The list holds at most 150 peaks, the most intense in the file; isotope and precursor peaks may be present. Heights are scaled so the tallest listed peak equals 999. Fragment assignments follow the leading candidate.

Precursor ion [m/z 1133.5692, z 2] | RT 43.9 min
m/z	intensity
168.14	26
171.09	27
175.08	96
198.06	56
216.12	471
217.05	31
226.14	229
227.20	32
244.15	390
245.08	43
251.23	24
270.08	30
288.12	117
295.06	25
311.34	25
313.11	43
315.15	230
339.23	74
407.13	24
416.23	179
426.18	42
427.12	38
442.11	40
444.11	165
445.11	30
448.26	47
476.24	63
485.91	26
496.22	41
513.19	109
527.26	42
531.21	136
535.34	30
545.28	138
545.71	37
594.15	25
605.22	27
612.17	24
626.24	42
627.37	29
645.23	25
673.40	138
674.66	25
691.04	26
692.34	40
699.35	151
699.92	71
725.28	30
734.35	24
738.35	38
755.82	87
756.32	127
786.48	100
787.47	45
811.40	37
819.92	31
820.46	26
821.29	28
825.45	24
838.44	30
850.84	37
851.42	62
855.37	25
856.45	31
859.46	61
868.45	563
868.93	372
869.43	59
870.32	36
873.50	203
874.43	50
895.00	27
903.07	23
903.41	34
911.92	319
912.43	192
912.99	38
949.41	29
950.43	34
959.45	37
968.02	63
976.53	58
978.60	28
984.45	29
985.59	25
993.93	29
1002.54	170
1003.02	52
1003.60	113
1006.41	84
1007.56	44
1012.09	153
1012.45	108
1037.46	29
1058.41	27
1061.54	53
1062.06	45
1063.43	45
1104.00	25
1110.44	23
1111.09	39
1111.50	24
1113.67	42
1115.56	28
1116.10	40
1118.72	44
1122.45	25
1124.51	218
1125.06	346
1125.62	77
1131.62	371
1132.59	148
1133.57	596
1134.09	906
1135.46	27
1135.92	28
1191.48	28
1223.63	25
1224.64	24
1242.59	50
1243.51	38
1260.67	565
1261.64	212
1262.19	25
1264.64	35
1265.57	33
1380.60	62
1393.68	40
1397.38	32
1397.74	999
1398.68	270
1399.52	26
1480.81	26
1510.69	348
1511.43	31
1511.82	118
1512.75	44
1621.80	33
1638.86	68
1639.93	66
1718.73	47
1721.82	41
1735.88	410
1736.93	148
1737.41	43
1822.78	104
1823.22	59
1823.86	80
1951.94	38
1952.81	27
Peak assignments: 175.08 y1, 288.12 y2, 416.23 y3, 545.28 y4, 673.40 y5, 786.48 y6, 873.50 y7, 1002.54 y8, 1260.67 y10, 1397.74 y11, 699.35 y11++, 1510.69 y12, 755.82 y12++, 1638.86 y13, 819.92 y13++, 1735.88 y14, 868.45 y14++, 911.92 y15++, 1951.94 y16, 1012.09 y17++, 1061.54 y18++, 244.15 b2, 315.15 b3, 444.11 b4, 531.21 b5, 756.32 b7, 869.43 b8, 1006.41 b9, 1264.64 b11, 1393.68 b12, 1721.82 b15, 527.26 y4-H2O, 856.45 y7-NH3, 1113.67 y9-H2O, 1242.59 y10-H2O, 1621.80 y13-NH3, 226.14 b2-H2O, 426.18 b4-H2O, 513.19 b5-H2O, 738.35 b7-H2O, 851.42 b8-H2O, 216.12 a2, 1822.78 y15 or a16, 1124.51 precursor-H2O++, 445.11 b4 iso1, 787.47 y6 iso1, 870.32 b8 iso1, 874.43 y7 iso1, 1007.56 b9 iso1, 1261.64 y10 iso1, 1265.57 b11 iso1, 1398.68 y11 iso1, 1639.93 y13 iso1, 1736.93 y14 iso1, 1952.81 y16 iso1
Best candidate: [Carbamidomethyl]-SVAESPQLHEEESLKEQLR
How sure: fairly confident, 85%
Formula: C95H156N28O36
Precursor error: +0.1 ppm

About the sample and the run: The enzyme used for digestion was trypsin. Dissociation method: HCD. MS2 resolution: low (0.5 m/z tolerance).